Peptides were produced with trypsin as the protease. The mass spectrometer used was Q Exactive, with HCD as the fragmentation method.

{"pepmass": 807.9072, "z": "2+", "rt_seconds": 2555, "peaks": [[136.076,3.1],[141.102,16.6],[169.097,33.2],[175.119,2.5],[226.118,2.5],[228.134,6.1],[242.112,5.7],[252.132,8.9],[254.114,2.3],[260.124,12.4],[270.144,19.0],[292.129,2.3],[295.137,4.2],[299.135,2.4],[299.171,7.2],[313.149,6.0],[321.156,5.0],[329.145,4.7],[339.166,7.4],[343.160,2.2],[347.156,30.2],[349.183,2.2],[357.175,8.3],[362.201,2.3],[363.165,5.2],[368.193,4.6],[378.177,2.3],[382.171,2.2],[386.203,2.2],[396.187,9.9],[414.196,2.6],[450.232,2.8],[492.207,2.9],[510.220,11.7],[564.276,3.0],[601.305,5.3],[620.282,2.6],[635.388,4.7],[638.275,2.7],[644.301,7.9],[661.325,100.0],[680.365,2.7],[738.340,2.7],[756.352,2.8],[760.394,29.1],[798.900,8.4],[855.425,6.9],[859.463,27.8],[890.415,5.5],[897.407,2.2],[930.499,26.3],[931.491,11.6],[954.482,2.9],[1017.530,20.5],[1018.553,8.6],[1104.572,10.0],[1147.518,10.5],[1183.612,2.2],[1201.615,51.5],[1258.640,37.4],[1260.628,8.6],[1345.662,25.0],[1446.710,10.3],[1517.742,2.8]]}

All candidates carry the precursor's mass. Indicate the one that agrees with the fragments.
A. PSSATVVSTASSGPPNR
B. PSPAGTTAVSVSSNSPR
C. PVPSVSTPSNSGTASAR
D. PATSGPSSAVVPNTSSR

Option D. Matched b and y ions per candidate: 3 for A, 3 for B, 3 for C and 23 for D.

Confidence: 99%
Annotation:
m/z 141.102: a2
m/z 169.097: b2
m/z 175.119: y1
m/z 242.112: internal-SGP
m/z 252.132: b3-H2O
m/z 260.124: internal-ATS
m/z 270.144: b3
m/z 295.137: internal-PNT-H2O
m/z 313.149: internal-PNT
m/z 329.145: internal-SGPS
m/z 339.166: b4-H2O
m/z 343.160: internal-TSGP
m/z 349.183: y3
m/z 357.175: b4
m/z 386.203: a5
m/z 396.187: b5-H2O
m/z 414.196: b5
m/z 450.232: y4
m/z 564.276: y5
m/z 601.305: y12^2+
m/z 644.301: y6-NH3
m/z 661.325: y6
m/z 738.340: b9-H2O
m/z 756.352: b9
m/z 760.394: y7
m/z 798.900: p-H2O^2+
m/z 855.425: b10
m/z 859.463: y8
m/z 930.499: y9
m/z 954.482: b11
m/z 1017.530: y10
m/z 1104.572: y11
m/z 1183.612: y12-H2O
m/z 1201.615: y12
m/z 1258.640: y13
m/z 1345.662: y14
m/z 1446.710: y15
m/z 1517.742: y16